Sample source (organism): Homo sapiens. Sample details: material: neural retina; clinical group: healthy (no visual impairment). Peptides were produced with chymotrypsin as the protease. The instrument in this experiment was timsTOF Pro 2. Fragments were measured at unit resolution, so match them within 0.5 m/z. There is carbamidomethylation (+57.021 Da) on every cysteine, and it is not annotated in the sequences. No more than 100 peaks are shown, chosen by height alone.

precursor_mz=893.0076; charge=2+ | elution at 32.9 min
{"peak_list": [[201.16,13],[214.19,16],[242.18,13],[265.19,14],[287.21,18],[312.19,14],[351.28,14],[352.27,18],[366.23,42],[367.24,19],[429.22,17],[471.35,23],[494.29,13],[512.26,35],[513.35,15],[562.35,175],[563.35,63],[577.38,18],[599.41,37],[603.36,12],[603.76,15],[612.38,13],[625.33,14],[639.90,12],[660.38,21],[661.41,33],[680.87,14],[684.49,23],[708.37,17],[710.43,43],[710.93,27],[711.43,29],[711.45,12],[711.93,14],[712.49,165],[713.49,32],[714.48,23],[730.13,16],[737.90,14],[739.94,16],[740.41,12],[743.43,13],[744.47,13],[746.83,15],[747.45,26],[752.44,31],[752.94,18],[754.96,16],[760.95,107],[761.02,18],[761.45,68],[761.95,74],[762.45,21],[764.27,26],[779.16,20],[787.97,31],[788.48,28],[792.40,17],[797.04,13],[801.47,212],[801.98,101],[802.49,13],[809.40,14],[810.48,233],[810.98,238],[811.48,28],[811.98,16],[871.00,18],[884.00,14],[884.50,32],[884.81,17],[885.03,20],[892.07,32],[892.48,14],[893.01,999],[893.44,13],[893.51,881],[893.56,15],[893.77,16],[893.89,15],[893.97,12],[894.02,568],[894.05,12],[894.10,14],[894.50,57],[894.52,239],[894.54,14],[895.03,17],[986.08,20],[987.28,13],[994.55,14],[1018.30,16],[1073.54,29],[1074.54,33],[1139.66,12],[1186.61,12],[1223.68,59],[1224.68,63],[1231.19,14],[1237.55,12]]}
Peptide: TKKIQLPAEVDPVTVF
How sure: near certain
Alternatives: none in contention
Calculated monoisotopic mass: 1784.0084 Da; Precursor mass error: -4.3 ppm; Share of listed intensity explained: 18%; Cleavages seen: 7 of 15; Residues whose order the peaks leave open: T1-I4, P7-D11, P12-V13
Marked peaks: 265.19 [y2]; 366.23 [y3]; 471.35 [b4]; 562.35 [y5]; 563.35 [y5 isotope]; 599.41 [b5]; 660.38 [y6-NH3]; 684.49 [a6]; 710.43 [b13 2+]; 712.49 [b6]; 713.49 [b6 isotope]; 760.95 [b14 2+]; 810.48 [b15 2+]; 1073.54 [y10]; 1186.61 [y11]; 1223.68 [b11]